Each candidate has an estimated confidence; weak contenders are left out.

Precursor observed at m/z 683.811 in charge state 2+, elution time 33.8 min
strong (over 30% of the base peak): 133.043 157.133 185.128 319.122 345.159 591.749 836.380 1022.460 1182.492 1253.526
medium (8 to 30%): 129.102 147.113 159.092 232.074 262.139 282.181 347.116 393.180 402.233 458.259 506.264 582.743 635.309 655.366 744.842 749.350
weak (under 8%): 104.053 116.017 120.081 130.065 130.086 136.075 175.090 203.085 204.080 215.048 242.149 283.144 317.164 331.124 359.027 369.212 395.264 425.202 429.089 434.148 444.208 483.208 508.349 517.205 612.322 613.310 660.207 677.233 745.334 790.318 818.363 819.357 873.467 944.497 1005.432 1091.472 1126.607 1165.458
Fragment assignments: y1 (147.11); y2 (262.14); y3 (393.18); y4 (506.26); y5 (635.31); y6 (749.35); y7 (836.38); y8 (1022.46); y9 (1182.49); y9++ (591.75); y10 (1253.53); b2 (185.13); b3 (345.16); y1-H2O (129.10); y1-NH3 (130.09); y7-H2O (818.36); y7-NH3 (819.36); y8-NH3 (1005.43); y9-NH3 (1165.46); y9-H2O++ (582.74); a2 (157.13); a3 (317.16); AC[Carbamidomethyl]-CO internal (204.08); AC[Carbamidomethyl] internal (232.07); C[Carbamidomethyl]W-CO internal (319.12); SNE internal (331.12); C[Carbamidomethyl]W internal (347.12); C[Carbamidomethyl]WS internal (434.15); SNEL internal (444.21); WSNE internal (517.21); immonium M (104.05); immonium C(cam) (133.04); immonium W (159.09)
Suggested sequence: IAC[Carbamidomethyl]WSNELMDK (0.99)
Modifications: carbamidomethylation on C3
Formula: C58H91N15O19S2
Monoisotopic mass: 1365.6057 Da
Share of listed intensity explained: 80%
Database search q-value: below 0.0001
Species: Nezara viridula
Precursor neutral mass: 1365.607 Da
Order not shown by the fragments: none

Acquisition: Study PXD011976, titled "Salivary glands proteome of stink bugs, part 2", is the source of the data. The sample is from Nezara viridula. Sample conditions: material: salivary glands; sex and stage: mature female; extract: soluble protein extract, trypsin digest. For digestion, trypsin was used. These spectra were measured on Q Exactive Plus.